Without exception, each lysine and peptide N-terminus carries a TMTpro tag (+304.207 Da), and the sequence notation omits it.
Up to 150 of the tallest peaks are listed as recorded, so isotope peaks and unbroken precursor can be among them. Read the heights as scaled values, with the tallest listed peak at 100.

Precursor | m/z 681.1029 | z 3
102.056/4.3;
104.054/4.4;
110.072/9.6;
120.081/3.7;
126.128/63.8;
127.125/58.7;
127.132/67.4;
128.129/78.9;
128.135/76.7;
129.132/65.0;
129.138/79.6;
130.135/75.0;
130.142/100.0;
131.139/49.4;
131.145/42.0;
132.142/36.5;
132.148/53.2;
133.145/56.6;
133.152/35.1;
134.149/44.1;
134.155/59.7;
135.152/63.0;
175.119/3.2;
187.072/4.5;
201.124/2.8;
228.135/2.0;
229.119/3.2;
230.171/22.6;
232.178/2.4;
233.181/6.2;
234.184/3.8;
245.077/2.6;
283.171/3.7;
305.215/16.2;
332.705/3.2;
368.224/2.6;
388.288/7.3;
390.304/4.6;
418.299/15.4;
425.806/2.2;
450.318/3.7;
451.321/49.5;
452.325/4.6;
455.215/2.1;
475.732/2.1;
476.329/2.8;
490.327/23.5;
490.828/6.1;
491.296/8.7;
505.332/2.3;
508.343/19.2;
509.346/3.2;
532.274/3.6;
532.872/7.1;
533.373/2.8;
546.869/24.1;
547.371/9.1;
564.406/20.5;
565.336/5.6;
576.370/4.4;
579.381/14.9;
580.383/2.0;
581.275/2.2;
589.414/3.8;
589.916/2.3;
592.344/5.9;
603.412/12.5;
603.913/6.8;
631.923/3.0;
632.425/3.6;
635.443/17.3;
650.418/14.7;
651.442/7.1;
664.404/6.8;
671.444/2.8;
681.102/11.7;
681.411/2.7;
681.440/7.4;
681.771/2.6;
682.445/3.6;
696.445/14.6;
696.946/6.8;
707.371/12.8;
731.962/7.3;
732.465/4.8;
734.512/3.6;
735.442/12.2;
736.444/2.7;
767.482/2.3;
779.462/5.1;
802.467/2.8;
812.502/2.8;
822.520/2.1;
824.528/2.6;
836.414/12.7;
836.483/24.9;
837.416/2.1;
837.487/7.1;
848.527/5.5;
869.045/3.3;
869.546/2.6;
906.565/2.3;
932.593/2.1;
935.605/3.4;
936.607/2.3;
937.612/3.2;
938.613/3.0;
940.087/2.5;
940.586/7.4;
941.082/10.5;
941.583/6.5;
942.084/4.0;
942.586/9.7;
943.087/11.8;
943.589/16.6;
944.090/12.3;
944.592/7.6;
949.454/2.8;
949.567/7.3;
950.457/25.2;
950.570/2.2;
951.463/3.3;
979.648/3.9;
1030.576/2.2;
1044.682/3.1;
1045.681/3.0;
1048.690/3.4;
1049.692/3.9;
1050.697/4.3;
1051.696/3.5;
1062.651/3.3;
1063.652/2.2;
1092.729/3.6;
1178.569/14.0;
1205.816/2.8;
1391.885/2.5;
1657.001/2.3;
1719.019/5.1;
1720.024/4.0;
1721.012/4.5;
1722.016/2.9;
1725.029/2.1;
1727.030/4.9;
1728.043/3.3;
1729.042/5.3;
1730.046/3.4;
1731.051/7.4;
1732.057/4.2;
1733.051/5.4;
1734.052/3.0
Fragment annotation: 451.32: y1 +K, 508.34: y2 +G, 579.38: y3 +A, 650.42: y4 +A, 779.46: y5 +E, 836.48: y6 +G, 949.57: y7 +I, 1062.65: y8 +L, 812.50: y10 2+ +KE, 418.30: b1 +L, 425.81: b2 2+ +K, 979.65: b3 +E, 490.33: b3 2+, 1092.73: b4 +L, 546.87: b4 2+, 1205.82: b5 +I, 603.41: b5 2+, 631.92: b6 2+ +G, 1391.89: b7 +E, 696.45: b7 2+, 731.96: b8 2+ +A, 767.48: b9 2+ +A, 390.30: a1, 681.10: precursor 3+, 102.06: imm E, 305.22: cleaved tag, 126.13: reporter ion, 127.13: reporter ion, 127.13: reporter ion, 128.13: reporter ion, 128.14: reporter ion, 129.13: reporter ion, 129.14: reporter ion, 130.14: reporter ion, 130.14: reporter ion, 131.14: reporter ion, 131.15: reporter ion, 132.14: reporter ion, 132.15: reporter ion, 133.15: reporter ion, 133.15: reporter ion, 134.15: reporter ion, 134.16: reporter ion, 135.15: reporter ion, 452.33: y1 13C, 490.83: b3 2+ 13C, 509.35: y2 13C, 547.37: b4 2+ 13C, 580.38: y3 13C, 603.91: b5 2+ 13C, 632.43: b6 2+ 13C, 681.44: precursor 3+ 13C, 681.77: precursor 3+ 13C2, 696.95: b7 2+ 13C, 732.47: b8 2+ 13C, 837.49: y6 13C, 950.57: y7 13C, 1063.65: y8 13C
Possible sequences: {"LKELIGEAAGK": "99%"}
Intensity explained: 74%
Bond coverage: 10 of 10
Taxon: Mus musculus

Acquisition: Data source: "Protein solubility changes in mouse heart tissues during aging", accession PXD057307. Source organism: Mus musculus. The peptides result from digestion with trypsin. The measurements used Q Exactive HF as the mass spectrometer and HCD for fragmentation.